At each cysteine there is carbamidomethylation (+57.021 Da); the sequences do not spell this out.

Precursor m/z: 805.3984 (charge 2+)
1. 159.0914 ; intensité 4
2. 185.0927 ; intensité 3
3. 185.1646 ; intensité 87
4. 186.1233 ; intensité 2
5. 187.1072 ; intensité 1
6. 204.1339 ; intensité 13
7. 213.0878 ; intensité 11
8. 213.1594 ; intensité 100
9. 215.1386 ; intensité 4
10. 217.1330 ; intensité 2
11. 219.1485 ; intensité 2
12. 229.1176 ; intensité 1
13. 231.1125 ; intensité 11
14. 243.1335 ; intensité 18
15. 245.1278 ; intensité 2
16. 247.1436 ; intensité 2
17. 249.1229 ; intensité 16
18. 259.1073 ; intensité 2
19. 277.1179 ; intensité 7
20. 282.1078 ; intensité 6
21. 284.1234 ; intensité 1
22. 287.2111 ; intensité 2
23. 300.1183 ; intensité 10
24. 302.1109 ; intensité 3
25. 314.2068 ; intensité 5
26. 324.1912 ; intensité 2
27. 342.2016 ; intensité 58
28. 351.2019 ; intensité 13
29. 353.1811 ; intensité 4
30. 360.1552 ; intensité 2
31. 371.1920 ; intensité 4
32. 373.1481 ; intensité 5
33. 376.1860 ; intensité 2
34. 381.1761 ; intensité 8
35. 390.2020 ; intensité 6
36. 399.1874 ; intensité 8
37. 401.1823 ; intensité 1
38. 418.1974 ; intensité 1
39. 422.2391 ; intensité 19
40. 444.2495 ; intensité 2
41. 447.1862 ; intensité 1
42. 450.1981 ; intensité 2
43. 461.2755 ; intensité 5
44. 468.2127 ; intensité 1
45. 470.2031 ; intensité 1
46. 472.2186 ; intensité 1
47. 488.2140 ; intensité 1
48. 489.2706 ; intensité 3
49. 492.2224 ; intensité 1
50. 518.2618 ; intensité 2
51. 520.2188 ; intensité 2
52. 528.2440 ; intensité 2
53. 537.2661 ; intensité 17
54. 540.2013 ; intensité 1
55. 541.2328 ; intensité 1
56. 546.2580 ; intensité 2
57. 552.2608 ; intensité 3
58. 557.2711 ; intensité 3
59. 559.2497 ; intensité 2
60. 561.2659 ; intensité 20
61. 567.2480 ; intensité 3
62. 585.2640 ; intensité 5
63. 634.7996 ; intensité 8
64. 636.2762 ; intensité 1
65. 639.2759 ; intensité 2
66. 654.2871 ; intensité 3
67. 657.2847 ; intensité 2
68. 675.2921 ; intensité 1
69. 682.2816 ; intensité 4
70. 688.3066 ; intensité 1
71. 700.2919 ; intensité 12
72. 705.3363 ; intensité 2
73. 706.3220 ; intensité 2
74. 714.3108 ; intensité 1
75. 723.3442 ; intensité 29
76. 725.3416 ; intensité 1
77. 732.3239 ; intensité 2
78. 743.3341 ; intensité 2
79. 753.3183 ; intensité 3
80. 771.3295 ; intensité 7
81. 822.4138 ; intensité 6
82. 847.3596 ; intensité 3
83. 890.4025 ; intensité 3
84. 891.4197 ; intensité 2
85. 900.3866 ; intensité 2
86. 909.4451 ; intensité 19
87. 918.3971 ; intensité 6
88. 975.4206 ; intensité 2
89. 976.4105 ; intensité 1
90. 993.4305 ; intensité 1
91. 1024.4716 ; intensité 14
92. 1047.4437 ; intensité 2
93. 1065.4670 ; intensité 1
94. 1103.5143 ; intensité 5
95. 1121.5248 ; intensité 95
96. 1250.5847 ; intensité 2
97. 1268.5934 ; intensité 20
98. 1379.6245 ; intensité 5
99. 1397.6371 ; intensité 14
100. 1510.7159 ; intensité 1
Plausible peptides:
1. VLEFPDSVWDAFGK, probability 99%
Chemical formula: C77H108N16O22
Theoretical neutral mass: 1608.7824 Da
Matched intensity: 86%
Organism: Ruegeria pomeroyi
Measured neutral mass: 1608.782 Da
Residues the ladder does not order: G13-K14
Fragment annotation:
m/z 159.0914: immonium W
m/z 185.0927: int PD-CO
m/z 185.1646: a2
m/z 186.1233: y2-H2O
m/z 187.1072: y2-NH3
m/z 204.1339: y2
m/z 213.0878: int PD
m/z 213.1594: b2
m/z 215.1386: int LE-CO
m/z 217.1330: int FP-CO
m/z 243.1335: int LE
m/z 245.1278: int FP
m/z 249.1229: int EF-CO
m/z 259.1073: int EF-H2O
m/z 277.1179: int EF
m/z 282.1078: int PDS-H2O
m/z 300.1183: int PDS
m/z 302.1109: int WD
m/z 314.2068: a3
m/z 324.1912: b3-H2O
m/z 342.2016: b3
m/z 351.2019: y3
m/z 360.1552: int FPD
m/z 373.1481: int WDA
m/z 390.2020: int LEF
m/z 399.1874: int PDSV
m/z 401.1823: int VWD
m/z 422.2391: y4
m/z 447.1862: int FPDS
m/z 461.2755: a4
m/z 472.2186: int VWDA
m/z 488.2140: int DSVW
m/z 489.2706: b4
m/z 520.2188: int WDAF
m/z 537.2661: y5
m/z 552.2608: y10-H2O++
m/z 561.2659: y10++
m/z 585.2640: int PDSVW
m/z 634.7996: y11++
m/z 700.2919: int PDSVWD
m/z 705.3363: y6-H2O
m/z 706.3220: y6-NH3
m/z 723.3442: y6
m/z 822.4138: y7
m/z 909.4451: y8
m/z 1024.4716: y9
m/z 1103.5143: y10-H2O
m/z 1121.5248: y10
m/z 1250.5847: y11-H2O
m/z 1268.5934: y11
m/z 1379.6245: y12-H2O
m/z 1397.6371: y12
m/z 1510.7159: y13

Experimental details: Species in the dataset: Alteromonas macleodii and Ruegeria pomeroyi DSS-3. The sample: strain: DSS-3; material: cells; medium: glucose + acetate. Enzyme: trypsin. Mass spectrometer: Orbitrap Fusion.